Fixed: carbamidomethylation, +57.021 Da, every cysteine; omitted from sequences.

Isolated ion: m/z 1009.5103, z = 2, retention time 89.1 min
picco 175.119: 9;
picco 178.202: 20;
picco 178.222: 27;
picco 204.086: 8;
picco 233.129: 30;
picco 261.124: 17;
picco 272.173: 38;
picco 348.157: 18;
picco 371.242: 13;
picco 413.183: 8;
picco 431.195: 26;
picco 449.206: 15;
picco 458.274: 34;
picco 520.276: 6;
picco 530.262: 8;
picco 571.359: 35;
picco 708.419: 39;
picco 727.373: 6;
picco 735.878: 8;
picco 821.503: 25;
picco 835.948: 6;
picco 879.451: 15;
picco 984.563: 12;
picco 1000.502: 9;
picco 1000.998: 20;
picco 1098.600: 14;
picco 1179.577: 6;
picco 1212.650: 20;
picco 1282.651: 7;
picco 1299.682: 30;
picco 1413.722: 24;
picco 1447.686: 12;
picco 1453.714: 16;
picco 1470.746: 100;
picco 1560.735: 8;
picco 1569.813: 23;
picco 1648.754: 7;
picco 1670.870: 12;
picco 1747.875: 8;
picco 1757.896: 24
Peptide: PYSTVGNSNNYLHLSVPR
Certainty: firm, 99%
Runners-up: none
Mods: none | Elemental formula: C89H136N26O28 | Cleavages seen: 16 of 17 | Cleavage: one end was not made by the enzyme
Peaks accounted for: 175.12 -> y1, 272.17 -> y2, 371.24 -> y3, 458.27 -> y4, 571.36 -> y5, 708.42 -> y6, 821.50 -> y7, 984.56 -> y8, 1098.60 -> y9, 1212.65 -> y10, 1299.68 -> y11, 1413.72 -> y12, 1470.75 -> y13, 735.88 -> y13(2+), 1569.81 -> y14, 1670.87 -> y15, 1757.90 -> y16, 879.45 -> y16(2+), 261.12 -> b2, 348.16 -> b3, 449.21 -> b4, 1560.74 -> b14, 1282.65 -> y11-17, 1453.71 -> y13-17, 727.37 -> y13-17(2+), 431.20 -> b4-18, 530.26 -> b5-18, 233.13 -> a2, 1000.50 -> p-18(2+), 1001.00 -> p-17(2+)

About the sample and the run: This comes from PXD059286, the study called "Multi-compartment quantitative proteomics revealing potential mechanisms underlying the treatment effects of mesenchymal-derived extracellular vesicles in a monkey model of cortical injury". Sample source (organism): Macaca mulatta. Conditions of this sample: material: depleted plasma; health: cortical injury of primary motor cortex; time: 14 days after injury (before second infusion). Protein digestion was performed with trypsin. Spectra were recorded on Orbitrap Fusion Lumos using HCD fragmentation.